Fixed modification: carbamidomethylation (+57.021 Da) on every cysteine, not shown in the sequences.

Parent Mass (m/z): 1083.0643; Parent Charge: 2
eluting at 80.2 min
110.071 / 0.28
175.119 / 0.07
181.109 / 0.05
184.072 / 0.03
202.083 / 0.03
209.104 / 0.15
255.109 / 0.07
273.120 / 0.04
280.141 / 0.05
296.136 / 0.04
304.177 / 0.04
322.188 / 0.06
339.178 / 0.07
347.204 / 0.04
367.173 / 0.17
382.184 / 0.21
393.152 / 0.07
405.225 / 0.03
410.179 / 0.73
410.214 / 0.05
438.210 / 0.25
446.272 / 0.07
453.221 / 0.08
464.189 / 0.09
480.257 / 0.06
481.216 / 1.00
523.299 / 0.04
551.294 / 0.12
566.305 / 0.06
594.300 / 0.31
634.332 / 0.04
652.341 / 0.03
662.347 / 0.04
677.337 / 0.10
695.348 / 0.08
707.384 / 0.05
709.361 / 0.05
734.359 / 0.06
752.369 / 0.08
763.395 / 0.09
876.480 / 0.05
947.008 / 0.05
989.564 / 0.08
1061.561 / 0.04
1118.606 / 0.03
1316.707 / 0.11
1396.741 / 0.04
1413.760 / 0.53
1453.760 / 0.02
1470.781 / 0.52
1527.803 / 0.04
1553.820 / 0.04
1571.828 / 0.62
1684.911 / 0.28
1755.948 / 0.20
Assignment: (+43.01)-ASAHAITGPPTELITSEVTAR (almost certain, 99%)
PTMs: carbamylation on the N-terminus | Chemical formula: C92H153N27O33 | Error: +0.8 ppm | Bond coverage: 16 of 20
Identified fragments:
110.071 / 0.28 (immonium H)
175.119 / 0.07 (y1)
181.109 / 0.05 (internal AH-CO)
184.072 / 0.03 (b2-H2O)
202.083 / 0.03 (b2)
209.104 / 0.15 (internal AH)
255.109 / 0.07 (b3-H2O)
273.120 / 0.04 (b3)
280.141 / 0.05 (internal AHA)
296.136 / 0.04 (internal SAH)
304.177 / 0.04 (unassigned)
322.188 / 0.06 (internal HAI)
339.178 / 0.07 (unassigned)
347.204 / 0.04 (y3)
367.173 / 0.17 (internal SAHA)
382.184 / 0.21 (a4)
393.152 / 0.07 (unassigned)
405.225 / 0.03 (unassigned)
410.179 / 0.73 (b4)
410.214 / 0.05 (unassigned)
438.210 / 0.25 (unassigned)
446.272 / 0.07 (y4)
453.221 / 0.08 (a5)
464.189 / 0.09 (unassigned)
480.257 / 0.06 (unassigned)
481.216 / 1.00 (b5)
523.299 / 0.04 (unassigned)
551.294 / 0.12 (y10-NH3++)
566.305 / 0.06 (a6)
594.300 / 0.31 (b6)
634.332 / 0.04 (unassigned)
652.341 / 0.03 (unassigned)
662.347 / 0.04 (y6)
677.337 / 0.10 (b7-H2O)
695.348 / 0.08 (b7)
707.384 / 0.05 (y13++)
709.361 / 0.05 (unassigned)
734.359 / 0.06 (b8-H2O)
752.369 / 0.08 (b8)
763.395 / 0.09 (y7)
876.480 / 0.05 (y8)
947.008 / 0.05 (y18++)
989.564 / 0.08 (y9)
1061.561 / 0.04 (unassigned)
1118.606 / 0.03 (y10)
1316.707 / 0.11 (y12)
1396.741 / 0.04 (y13-NH3)
1413.760 / 0.53 (y13)
1453.760 / 0.02 (y14-NH3)
1470.781 / 0.52 (y14)
1527.803 / 0.04 (unassigned)
1553.820 / 0.04 (y15-H2O)
1571.828 / 0.62 (y15)
1684.911 / 0.28 (y16)
1755.948 / 0.20 (y17)

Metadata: Sample source (organism): Homo sapiens. The sample: clinical group: histologically normal; time: fetal; material: placenta; extract: basic reversed-phase peptide fractionation; method: basic reversed-phase fractionation, LTQ Orbitrap Elite; fraction: 12. The proteins had been digested by trypsin. For these spectra the fragmentation method was HCD.